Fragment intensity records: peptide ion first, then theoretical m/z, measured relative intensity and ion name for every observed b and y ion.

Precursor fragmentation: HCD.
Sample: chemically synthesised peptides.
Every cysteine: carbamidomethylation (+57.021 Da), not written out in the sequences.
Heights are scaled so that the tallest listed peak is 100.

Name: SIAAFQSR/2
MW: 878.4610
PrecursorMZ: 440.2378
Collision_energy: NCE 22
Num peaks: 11
201.123 33 b2
262.151 2 y2
269.143 2 y4 2+
272.160 12 b3
340.180 5 y6 2+
343.198 3 b4
390.210 5 y3
396.722 1 y7 2+
537.278 18 y4
608.315 21 y5
679.352 100 y6

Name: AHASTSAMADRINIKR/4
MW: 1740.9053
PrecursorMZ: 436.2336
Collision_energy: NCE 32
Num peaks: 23
175.119 21 y1
209.103 25 b2
278.130 1 b6 2+
280.140 12 b3
303.214 3 y2
329.202 3 y8 3+
367.172 5 b4
372.882 5 y9 3+
396.561 1 y10 3+
400.267 16 y6 2+
416.298 2 y3
457.780 16 y7 2+
468.220 5 b5
493.299 100 y8 2+
530.341 2 y4
555.252 9 b6
558.819 74 y9 2+
594.338 25 y10 2+
626.289 7 b7
637.854 11 y11 2+
643.425 2 y5
688.377 4 y12 2+
731.893 2 y13 2+

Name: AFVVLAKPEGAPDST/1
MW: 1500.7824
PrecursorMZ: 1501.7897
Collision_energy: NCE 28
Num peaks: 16
318.181 36 b3
417.250 61 b4
419.177 7 y4
530.334 81 b5
601.371 100 b6
729.466 16 b7
773.331 95 y8
901.426 51 y9
955.561 26 b9
972.463 33 y10
1012.583 9 b10
1083.620 58 b11
1085.547 15 y11
1184.616 7 y12
1295.699 29 b13
1382.731 12 b14

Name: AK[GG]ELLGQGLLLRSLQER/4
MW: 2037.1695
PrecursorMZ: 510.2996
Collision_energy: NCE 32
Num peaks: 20
175.119 11 y1
314.182 4 b2
335.200 1 b5 2+
363.711 2 b6 2+
394.722 2 y6 2+
443.225 10 b3
451.264 14 y7 2+
456.251 2 b8 2+
507.806 37 y8 2+
556.309 30 b4
564.348 16 y9 2+
592.859 100 y10 2+
632.336 4 y5
656.888 20 y11 2+
669.393 13 b5
685.399 72 y12 2+
726.414 5 b6
741.941 14 y13 2+
854.473 2 b7
911.495 3 b8

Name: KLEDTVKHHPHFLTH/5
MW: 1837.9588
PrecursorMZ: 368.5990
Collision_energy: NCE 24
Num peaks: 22
156.077 100 y1
242.186 11 b2
257.124 32 y2
259.142 30 y4 2+
296.821 59 y7 3+
327.672 11 y5 2+
370.208 27 y3
376.198 81 y6 2+
385.205 35 y9 3+
418.228 30 y10 3+
441.570 27 b11 3+
444.727 16 y7 2+
451.911 24 y11 3+
476.267 8 b8 2+
486.256 14 b4
490.253 35 y12 3+
490.593 35 b12 3+
513.257 27 y8 2+
517.277 27 y4
533.267 30 y13 3+
577.304 16 y9 2+
751.389 8 y6